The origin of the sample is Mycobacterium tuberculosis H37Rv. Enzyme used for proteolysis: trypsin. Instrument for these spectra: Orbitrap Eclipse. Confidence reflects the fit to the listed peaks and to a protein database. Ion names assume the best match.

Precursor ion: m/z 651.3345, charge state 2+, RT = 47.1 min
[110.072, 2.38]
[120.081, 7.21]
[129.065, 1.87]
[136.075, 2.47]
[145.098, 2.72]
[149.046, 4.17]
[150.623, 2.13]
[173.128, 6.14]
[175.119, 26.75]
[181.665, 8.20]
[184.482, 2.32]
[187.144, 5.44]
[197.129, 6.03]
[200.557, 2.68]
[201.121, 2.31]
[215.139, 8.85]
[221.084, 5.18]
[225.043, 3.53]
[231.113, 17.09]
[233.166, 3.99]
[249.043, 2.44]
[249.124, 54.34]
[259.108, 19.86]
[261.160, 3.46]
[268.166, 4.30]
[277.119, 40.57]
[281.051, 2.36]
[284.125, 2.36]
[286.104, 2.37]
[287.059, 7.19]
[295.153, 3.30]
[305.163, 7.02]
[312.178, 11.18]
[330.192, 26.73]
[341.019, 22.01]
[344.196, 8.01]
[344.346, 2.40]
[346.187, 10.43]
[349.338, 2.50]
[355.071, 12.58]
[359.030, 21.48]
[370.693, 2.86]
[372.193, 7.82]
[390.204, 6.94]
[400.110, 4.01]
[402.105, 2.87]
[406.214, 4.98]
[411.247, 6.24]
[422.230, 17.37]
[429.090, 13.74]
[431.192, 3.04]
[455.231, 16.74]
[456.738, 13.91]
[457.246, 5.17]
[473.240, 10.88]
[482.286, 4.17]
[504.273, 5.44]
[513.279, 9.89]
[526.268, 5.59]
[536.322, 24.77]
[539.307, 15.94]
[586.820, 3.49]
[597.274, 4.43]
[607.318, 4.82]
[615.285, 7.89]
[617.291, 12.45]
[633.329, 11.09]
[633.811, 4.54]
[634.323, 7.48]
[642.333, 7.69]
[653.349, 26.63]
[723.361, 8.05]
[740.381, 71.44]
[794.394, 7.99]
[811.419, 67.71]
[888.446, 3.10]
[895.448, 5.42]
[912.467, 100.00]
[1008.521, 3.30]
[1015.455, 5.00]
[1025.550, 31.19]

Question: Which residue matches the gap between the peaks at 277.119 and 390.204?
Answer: A residue mass of 113.084, that of leucine or isoleucine (L/I), matches the observed gap of 113.085.

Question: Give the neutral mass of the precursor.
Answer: The m/z less the proton mass (1.00728), all multiplied by 2, is 1300.654 Da.

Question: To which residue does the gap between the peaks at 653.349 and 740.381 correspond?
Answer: Gap 87.032: serine (S), residue mass 87.032.

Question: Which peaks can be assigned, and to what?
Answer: y1 +R at 175.119 | y2 +H at 312.178 | y3 +V at 411.247 | y4 +A at 482.286 | y5 +G at 539.307 | y6 +N at 653.349 | y7 +S at 740.381 | y7 2+ at 370.693 | y8 +A at 811.419 | y8 2+ at 406.214 | y9 +T at 912.467 | y9 2+ at 456.738 | y10 +L at 1025.550 | y10 2+ at 513.279 | b2 +EF at 277.119 | b3 +L at 390.204 | y2-NH3 at 295.153 | y7-NH3 at 723.361 | y8-NH3 at 794.394 | y9-NH3 at 895.448 | y10-NH3 at 1008.521 | y10-H2O 2+ at 504.273 | b2-H2O at 259.108 | b3-H2O at 372.193 | b4-H2O at 473.240 | a2 at 249.124 | parent-H2O 2+ at 642.333 | internal GA at 129.065 | internal LT-CO at 187.144 | internal LT-H2O at 197.129 | internal LT at 215.139 | internal FL-CO at 233.166 | internal FL at 261.160 | immonium H at 110.072 | immonium F at 120.081

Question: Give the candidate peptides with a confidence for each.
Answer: EFLTASNGAVHR [0.99]

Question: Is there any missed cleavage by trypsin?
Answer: No, none.

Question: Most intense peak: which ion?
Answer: The ion y9 accounts for m/z 912.467: the last 9 residues (TASNGAVHR), charge 1+.

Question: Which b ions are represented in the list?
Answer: b2 and b3.

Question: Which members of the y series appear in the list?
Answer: y1, y2, y3, y4, y5, y6, y7, y8, y9 and y10.